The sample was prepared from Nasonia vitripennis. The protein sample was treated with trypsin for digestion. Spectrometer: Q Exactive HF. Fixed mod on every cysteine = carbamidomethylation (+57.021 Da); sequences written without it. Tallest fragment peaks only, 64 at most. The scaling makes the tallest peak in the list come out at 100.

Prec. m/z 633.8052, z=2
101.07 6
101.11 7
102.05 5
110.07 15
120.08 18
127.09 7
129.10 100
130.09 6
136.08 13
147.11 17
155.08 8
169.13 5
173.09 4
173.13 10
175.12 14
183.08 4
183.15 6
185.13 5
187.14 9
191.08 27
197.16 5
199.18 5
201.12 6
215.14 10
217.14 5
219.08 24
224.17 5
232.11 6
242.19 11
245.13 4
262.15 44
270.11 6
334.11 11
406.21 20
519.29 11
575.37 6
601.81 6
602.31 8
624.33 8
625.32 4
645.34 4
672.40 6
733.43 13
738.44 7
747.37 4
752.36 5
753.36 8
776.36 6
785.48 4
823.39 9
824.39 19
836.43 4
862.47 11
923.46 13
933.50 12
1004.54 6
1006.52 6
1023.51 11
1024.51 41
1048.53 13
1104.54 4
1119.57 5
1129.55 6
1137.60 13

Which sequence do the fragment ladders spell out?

Precursor m/z 633.8052 at 2+ works out to 1265.596 Da neutral mass.

The y series goes from the C-terminus, and its starting value is water plus a proton (19.018):
y1 147.11: +128.09 = K
y3 406.21: +259.10 = possibly C(+57.02) + V, or M + Q (order not shown)
y4 519.29: +113.08 = L/I
y6 733.43: +214.14 = possibly L/I + T (order not shown)
y7 862.47: +129.04 = E
y8 933.50: +71.03 = A
y9 1048.53: +115.03 = D
y10 1119.57: +71.04 = A
From the end of the y ladder to the whole peptide (MH+): 147.03 = M(+15.99)

b-ion series, N-terminus onward, starting at 1.007 (a proton):
b2 219.08: +218.07 = possibly A + M(+15.99), or M + S (order not shown)
b3 334.11: +115.03 = D

Result: M[Oxidation]ADAE<gap 214.14>L<gap 259.10>K, incomplete where a mass is shown. Leu and Ile weigh the same, so both are written L.

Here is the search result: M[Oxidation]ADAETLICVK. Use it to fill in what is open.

TL accounts for the 214.14 gap (calc. 214.132).
C[Carbamidomethyl]V accounts for the 259.10 gap (calc. 259.099).
Whole peptide: calculated 1265.600 Da, measured 1265.596.

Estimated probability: 99%
Fragment annotation:
m/z 101.11: K immonium
m/z 102.05: E immonium
m/z 129.10: y1-18
m/z 130.09: y1-17
m/z 147.11: y1
m/z 155.08: b2-64
m/z 191.08: a2
m/z 219.08: b2
m/z 270.11: b3-64
m/z 334.11: b3
m/z 406.21: y3
m/z 519.29: y4
m/z 601.81: p-64^2+
m/z 602.31: p-64^2+ isotope
m/z 733.43: y6
m/z 862.47: y7
m/z 933.50: y8
m/z 1048.53: y9
m/z 1119.57: y10